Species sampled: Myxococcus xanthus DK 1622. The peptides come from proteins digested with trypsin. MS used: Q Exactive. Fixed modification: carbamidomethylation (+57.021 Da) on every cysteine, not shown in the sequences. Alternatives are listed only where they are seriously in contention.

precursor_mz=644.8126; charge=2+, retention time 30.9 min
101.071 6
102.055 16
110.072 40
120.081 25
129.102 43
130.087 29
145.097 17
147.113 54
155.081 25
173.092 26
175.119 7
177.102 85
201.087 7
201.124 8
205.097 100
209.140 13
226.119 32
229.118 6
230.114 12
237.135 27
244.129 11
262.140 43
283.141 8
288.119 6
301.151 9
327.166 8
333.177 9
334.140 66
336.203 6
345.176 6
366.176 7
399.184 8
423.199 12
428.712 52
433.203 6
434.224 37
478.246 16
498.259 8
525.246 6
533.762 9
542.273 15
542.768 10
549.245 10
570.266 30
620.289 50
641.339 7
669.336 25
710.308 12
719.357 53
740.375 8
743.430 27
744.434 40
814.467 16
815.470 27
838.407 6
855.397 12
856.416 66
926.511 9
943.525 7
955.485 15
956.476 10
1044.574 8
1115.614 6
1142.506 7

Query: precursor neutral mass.
1287.611 Da; that is (m/z − 1.00728) times 2.

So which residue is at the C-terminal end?
K = lysine.

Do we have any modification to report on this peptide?
No modifications to list.

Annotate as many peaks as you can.
147.11 is y1+ +K, 262.14 is y2+ +D, 333.18 is y3+ +A, 434.22 is y4+ +T, 620.29 is y6+ +AD, 719.36 is y7+ +V, 856.42 is y8+ +H, 428.71 is y8++, 955.49 is y9+ +V, 478.25 is y9++, 542.77 is y10++ +E, 205.10 is b2+ +GF, 334.14 is b3+ +E, 433.20 is b4+ +V, 570.27 is b5+ +H, 669.34 is b6+ +V, 740.38 is b7+ +A, 855.40 is b8+ +D, 1142.51 is b11+ +TAD, 129.10 is y1-H2O+, 130.09 is y1-NH3+, 244.13 is y2-H2O+, 838.41 is y8-H2O+, 533.76 is y10-H2O++, 177.10 is a2+, 542.27 is a5+, 641.34 is a6+, 145.10 is internal-TA-CO, 155.08 is internal-TA-H2O, 173.09 is internal-TA, 201.12 is internal-EV-CO, 209.14 is internal-VH-CO, 229.12 is internal-EV, 237.14 is internal-VH, 288.12 is internal-ADT, 336.20 is internal-VHV, 366.18 is internal-EVH, 423.20 is internal-HVAD, 102.06 is imm E, 110.07 is imm H, 120.08 is imm F

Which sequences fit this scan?
GFEVHVADTADK
Confidence: 0.99